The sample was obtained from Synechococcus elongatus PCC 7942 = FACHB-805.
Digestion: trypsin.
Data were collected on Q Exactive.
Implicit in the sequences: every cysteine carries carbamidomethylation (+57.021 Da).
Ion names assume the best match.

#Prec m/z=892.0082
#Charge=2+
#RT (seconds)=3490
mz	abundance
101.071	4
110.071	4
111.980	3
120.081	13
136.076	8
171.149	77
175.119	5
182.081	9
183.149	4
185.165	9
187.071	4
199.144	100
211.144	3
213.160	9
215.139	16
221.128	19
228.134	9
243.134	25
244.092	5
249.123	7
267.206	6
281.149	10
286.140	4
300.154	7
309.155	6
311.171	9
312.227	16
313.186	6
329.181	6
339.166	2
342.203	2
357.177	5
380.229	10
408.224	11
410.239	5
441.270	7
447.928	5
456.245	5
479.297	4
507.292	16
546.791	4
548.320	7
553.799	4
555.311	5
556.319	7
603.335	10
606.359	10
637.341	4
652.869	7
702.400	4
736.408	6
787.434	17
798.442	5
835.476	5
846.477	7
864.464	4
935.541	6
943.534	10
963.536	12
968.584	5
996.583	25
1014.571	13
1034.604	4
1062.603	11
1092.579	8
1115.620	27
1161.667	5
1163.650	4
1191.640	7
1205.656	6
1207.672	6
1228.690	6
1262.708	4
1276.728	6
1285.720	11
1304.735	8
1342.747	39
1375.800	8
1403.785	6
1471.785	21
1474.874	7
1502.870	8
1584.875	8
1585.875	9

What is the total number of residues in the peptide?
17 amino acid residues.

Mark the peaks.
y1 +Y = 182.081, y2 +V = 281.149, y7 = 787.434, y8 +R = 943.534, y9 +A = 1014.571, y10 +T = 1115.620, y12 +GL = 1285.720, y13 +G = 1342.747, y14 +E = 1471.785, y15 +L = 1584.875, b2 +VV = 199.144, b3 +L = 312.227, b4 +E = 441.270, b6 +GG = 555.311, b10 = 996.583, b13 +PPN = 1304.735, b13++ = 652.869, b14++ +V = 702.400, b15 +V = 1502.870, a2 = 171.149, a10 = 968.584, a13 = 1276.728, a15 = 1474.874, int. VL-CO = 185.165, int. EG = 187.071, int. VL = 213.160, int. LT = 215.139, int. GGL = 228.134, int. LE = 243.134, int. EGG = 244.092, int. LEG = 300.154, int. PPN = 309.155, int. PNV = 311.171, int. NVV = 313.186, int. GGLT = 329.181, int. VLE = 342.203, int. LEGG = 357.177, int. PPNV = 408.224, int. PNVV = 410.239, int. PPNVV = 507.292, int. PPNVVV = 606.359, imm Y = 136.076, y15 M+1 = 1585.875

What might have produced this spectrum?
VVLEGGLTARPPNVVVY (prob. 99%)

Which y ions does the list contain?
y1, y2, y7, y8, y9, y10, y12, y13, y14 and y15.